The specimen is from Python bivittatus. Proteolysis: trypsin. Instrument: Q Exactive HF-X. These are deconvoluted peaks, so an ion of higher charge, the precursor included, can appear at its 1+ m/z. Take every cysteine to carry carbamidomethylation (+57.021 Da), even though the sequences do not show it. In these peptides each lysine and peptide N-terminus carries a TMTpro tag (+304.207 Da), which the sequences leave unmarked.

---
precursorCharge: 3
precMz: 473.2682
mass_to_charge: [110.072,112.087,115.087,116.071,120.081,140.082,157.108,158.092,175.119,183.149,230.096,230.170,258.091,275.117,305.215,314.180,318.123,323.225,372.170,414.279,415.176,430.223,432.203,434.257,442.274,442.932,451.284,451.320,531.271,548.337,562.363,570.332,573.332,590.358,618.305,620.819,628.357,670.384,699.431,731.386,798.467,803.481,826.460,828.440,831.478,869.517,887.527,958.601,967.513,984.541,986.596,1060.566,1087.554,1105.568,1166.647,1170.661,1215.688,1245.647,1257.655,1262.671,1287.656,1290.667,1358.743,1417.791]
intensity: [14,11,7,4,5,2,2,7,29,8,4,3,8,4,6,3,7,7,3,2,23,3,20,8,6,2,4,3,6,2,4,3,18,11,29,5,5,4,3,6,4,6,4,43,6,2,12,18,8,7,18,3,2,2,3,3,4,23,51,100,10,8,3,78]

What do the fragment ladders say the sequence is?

A precursor at m/z 473.2682 with charge 3+ means a neutral mass of 1416.783 Da.

Take water plus a proton (19.018) as the start and read the y series from the C-terminus:
y1 175.119: +156.101 = R
y3 432.203: +257.084 = possibly C(+57.02) + P, or E + Q (order not shown)
y4 531.271: +99.068 = V
y5 618.305: +87.034 = S
y6 731.386: +113.081 = L/I
y7 828.440: +97.054 = P
y8 984.541: +156.101 = R
Mass difference, last y ion to MH+: 433.25 = E with the terminal +304.21

b fragments, read from the N-terminus, starting with one proton (1.007):
b1 434.257: +433.250 = E with the terminal +304.21
b2 590.358: +156.101 = R
b? 887.527: +297.169 = residues left unassigned
b? 986.596: +99.069 = V
Subtract the last b ion from the whole peptide (MH+, less water): 413.18 = residues left unassigned

Reading, N- to C-terminus: ERPLSV(257.084 Da)R (unresolved stretches are given as masses). Each L may be isoleucine.

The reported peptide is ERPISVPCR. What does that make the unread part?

PC(cam) weighs 257.083, for the gap of 257.084.
Its calculated mass is 1416.783 Da, and the precursor gives 1416.783.

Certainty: 0.99
Identified fragments: 175.119 is y1, 432.203 is y3, 531.271 is y4, 618.305 is y5, 731.386 is y6, 828.440 is y7, 984.541 is y8, 434.257 is b1, 590.358 is b2, 887.527 is b5, 986.596 is b6, 157.108 is y1-H2O, 158.092 is y1-NH3, 318.123 is y2-NH3, 415.176 is y3-NH3, 967.513 is y8-NH3, 573.332 is b2-NH3, 670.384 is b3-NH3, 869.517 is b5-H2O, 562.363 is a2, 958.601 is a6, 1417.791 is p, 112.087 is Imm-R-NH3, 305.215 is cleaved tag